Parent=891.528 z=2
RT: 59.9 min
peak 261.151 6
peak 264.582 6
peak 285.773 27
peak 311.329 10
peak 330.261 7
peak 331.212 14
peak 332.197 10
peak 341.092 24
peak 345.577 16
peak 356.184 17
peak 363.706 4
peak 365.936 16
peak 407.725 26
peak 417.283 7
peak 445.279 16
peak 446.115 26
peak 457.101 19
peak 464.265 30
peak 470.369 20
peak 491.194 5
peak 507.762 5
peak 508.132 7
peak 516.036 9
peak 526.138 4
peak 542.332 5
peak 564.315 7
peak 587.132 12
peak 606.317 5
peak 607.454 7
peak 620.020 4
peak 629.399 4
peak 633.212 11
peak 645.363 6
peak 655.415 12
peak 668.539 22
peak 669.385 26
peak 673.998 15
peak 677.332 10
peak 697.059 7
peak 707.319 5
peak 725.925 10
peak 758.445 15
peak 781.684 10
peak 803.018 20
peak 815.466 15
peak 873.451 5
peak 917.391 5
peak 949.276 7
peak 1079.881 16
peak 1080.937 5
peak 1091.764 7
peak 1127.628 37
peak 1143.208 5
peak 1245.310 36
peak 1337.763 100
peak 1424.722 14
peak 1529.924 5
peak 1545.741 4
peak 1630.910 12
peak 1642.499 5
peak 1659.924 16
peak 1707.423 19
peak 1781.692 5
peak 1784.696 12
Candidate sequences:
  ALFIPLPGVTADDIIVK, medium, 70%
Neutral mass: 1781.041 Da
Fragment annotation:
1127.628  y(11)
564.315  y(11)++
1337.763  y(13)
669.385  y(13)++
725.925  y(14)++
332.197  b(3)
445.279  b(4)
542.332  b(5)
655.415  b(6)
417.283  a(4)

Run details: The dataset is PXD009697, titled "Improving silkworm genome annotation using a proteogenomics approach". The sample was obtained from Bombyx mori. The peptides result from digestion with trypsin. Data acquired on LTQ Orbitrap.